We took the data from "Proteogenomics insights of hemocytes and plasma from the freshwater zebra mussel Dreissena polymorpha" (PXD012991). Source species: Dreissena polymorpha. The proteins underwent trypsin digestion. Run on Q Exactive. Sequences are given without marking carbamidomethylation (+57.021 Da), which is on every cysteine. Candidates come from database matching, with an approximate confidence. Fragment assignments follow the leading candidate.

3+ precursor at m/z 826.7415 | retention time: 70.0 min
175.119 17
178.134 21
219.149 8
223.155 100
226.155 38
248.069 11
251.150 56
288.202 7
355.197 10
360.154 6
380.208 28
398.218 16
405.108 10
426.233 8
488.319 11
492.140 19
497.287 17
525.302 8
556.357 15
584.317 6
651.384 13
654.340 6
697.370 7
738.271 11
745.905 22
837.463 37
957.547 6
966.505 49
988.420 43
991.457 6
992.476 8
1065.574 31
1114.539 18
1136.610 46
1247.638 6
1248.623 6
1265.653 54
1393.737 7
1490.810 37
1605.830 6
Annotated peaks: {"175.119": "y(1) +R", "288.202": "y(2) +I", "488.319": "y(4) +TV", "651.384": "y(5) +Y", "837.463": "y(6) +W", "966.505": "y(7) +E", "1065.574": "y(8) +V", "1136.610": "y(9) +A", "1265.653": "y(10) +E", "1393.737": "y(11) +K", "697.370": "y(11) 2+", "1490.810": "y(12) +P", "745.905": "y(12) 2+", "1605.830": "y(13) +D", "1114.539": "y(18) 2+", "251.150": "b(2) +HI", "398.218": "b(3) +F", "497.287": "b(4) +V", "584.317": "b(5) +S", "988.420": "b(8) +CED", "1247.638": "y(10)-H2O", "1248.623": "y(10)-NH3", "380.208": "b(3)-H2O", "223.155": "a(2)", "226.155": "int PK", "248.069": "int SC", "355.197": "int PKE", "405.108": "int CED", "426.233": "int PKEA", "492.140": "int SCED", "525.302": "int PKEAV"}
Proposed sequence: HIFVSCEDPKEAVEWYTVIR - 0.99
Mods: only the fixed ones
Elemental formula: C113H168N28O33S
Theoretical neutral mass: 2477.2049 Da
Precursor error: -0.9 ppm
Explained intensity: 90%
Backbone bonds with an ion: 16 of 19
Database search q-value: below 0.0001
Protein's organism: Dreissena polymorpha
Precursor neutral mass: 2477.203 Da
Stretches of unproven order: H1-I2, C6-E7, T17-V18